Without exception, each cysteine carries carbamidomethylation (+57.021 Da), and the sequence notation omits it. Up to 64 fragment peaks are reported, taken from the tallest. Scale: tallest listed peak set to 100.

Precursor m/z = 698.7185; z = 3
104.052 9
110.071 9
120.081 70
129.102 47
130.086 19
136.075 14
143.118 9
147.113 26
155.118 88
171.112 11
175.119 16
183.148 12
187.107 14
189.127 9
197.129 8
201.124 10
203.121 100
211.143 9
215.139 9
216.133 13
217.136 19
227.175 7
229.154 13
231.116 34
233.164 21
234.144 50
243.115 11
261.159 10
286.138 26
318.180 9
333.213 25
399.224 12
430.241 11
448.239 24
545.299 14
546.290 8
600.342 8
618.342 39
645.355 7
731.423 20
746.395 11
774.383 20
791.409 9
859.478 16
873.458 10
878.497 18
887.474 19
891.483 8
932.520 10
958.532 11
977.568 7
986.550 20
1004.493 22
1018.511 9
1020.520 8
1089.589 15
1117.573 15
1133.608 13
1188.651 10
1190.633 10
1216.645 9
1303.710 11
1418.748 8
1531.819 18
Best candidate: VMLENFRNLVFLGIDVSK [0.99]
Chemical formula: C96H156N24O26S | Calculated mass: 2093.1343 Da
Interpreted peaks: y1 = 147.11; y2 = 234.14; y3 = 333.21; y4 = 448.24; y6 = 618.34; y7 = 731.42; y8 = 878.50; y9 = 977.57; y16++ = 932.52; b2 = 231.12; b8 = 1004.49; b9 = 1117.57; b10 = 1216.65; y1-H2O = 129.10; y1-NH3 = 130.09; y2-H2O = 216.13; y6-H2O = 600.34; a2 = 203.12; a9 = 1089.59; a10 = 1188.65; int LG-CO = 143.12; int LG = 171.11; int VS = 187.11; int FL-CO = 233.16; int FL = 261.16; int GID = 286.14; int FLG = 318.18; int LGID = 399.22; imm. M = 104.05; imm. F = 120.08

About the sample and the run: The sample: run type: standard. Frag. method: HCD. Origin: chemical peptide synthesis.